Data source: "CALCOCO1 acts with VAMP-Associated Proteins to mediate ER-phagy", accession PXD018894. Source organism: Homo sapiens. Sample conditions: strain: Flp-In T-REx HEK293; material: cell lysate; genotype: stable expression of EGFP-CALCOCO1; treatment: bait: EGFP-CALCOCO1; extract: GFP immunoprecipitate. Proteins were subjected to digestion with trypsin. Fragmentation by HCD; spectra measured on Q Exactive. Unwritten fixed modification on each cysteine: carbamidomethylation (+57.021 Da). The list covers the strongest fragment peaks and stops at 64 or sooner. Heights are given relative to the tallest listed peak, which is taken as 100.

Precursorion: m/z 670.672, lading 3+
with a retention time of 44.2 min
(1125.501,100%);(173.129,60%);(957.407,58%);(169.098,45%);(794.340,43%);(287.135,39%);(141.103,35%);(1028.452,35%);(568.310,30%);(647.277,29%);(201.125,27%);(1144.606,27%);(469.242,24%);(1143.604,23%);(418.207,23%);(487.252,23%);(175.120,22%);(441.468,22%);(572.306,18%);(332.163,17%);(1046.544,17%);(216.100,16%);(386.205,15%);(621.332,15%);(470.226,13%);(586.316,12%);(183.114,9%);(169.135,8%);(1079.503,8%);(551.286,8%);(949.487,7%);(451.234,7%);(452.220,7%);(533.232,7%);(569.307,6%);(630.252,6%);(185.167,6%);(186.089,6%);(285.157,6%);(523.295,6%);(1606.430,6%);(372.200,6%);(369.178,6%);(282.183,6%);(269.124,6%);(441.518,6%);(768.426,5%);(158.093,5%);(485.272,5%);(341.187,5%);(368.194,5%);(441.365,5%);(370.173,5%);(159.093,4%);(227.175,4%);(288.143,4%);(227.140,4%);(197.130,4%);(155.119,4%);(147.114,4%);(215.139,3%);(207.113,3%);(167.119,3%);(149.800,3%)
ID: TVTNAVVTVPAYFNDS(fo)QR - strong
PTMs: formylation on S16 | Calculated monoisotopic mass: 2008.9854 Da | Cleavages seen: 11 of 17 | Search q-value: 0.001 | Species: Homo sapiens | Neutral mass: 2008.994 Da
Ions assigned: y1 at 175.120; y3 at 418.207; y4 at 533.232; y5 at 647.277; y6 at 794.340; y7 at 957.407; y8 at 1028.452; y9 at 1125.501; b2 at 201.125; b5 at 487.252; b6 at 586.316; y1-NH3 at 158.093; y5-NH3 at 630.252; b2-H2O at 183.114; b5-H2O at 469.242; b5-NH3 at 470.226; b6-H2O at 568.310; b8-H2O at 768.426; a2 at 173.129; internal PA-CO at 141.103; internal PA at 169.098; internal VP-CO at 169.135; internal NA at 186.089; internal VP at 197.130; internal TN at 216.100; internal TNA-H2O at 269.124; internal NAV at 285.157; internal TNA at 287.135; internal PAY at 332.163; internal VTNA at 386.205